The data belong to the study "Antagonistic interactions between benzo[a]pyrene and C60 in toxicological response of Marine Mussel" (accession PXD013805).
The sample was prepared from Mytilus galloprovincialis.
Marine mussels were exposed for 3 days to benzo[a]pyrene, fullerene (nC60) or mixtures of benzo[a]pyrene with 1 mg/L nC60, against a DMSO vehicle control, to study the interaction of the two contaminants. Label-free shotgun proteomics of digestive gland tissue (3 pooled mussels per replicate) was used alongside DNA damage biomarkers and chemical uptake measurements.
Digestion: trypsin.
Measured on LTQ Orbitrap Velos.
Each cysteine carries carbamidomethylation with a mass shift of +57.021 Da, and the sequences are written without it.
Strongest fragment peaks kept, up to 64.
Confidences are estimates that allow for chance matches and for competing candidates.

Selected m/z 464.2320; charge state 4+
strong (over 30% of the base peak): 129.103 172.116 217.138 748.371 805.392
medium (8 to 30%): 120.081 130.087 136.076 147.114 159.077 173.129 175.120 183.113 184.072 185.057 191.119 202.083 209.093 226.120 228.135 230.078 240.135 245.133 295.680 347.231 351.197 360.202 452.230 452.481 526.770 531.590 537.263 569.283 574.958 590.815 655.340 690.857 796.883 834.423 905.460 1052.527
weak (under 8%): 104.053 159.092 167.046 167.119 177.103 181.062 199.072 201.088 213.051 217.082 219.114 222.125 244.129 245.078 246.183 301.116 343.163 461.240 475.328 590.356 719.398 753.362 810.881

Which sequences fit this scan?
MINDAEKFADEDKTVK
Probability: 99%
Other possibilities: none

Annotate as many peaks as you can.
104.053,M immonium
120.081,F immonium
129.103,y1-H2O
130.087,y1-NH3
147.114,y1
191.119,int. FA-CO
201.088,int. AE
202.083,int. ND-CO
217.082,int. DE-CO
217.138,a2
219.114,int. FA
228.135,int. IN
230.078,int. ND
244.129,int. DK
245.078,int. DE
245.133,b2
246.183,y2
295.680,y5++
301.116,int. NDA
343.163,int. IND
347.231,y3
351.197,y6-H2O++
360.202,y6++
475.328,y4
526.770,y9++
537.263,y14+++
574.958,y15+++
590.356,y5
590.815,y10++
655.340,y11++
690.857,y12++
719.398,y6
748.371,y13++
796.883,y14-NH3++
805.392,y14++
834.423,y7
905.460,y8
1052.527,y9

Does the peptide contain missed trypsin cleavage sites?
The count is 2, after K7 and K13.

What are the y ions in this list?
y1, y2, y3, y4, y5, y6, y7, y8, y9, y10, y11, y12, y13, y14 and y15.

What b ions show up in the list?
b2.

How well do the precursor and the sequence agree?
+6.0 ppm, based on a calculated m/z of 464.2292.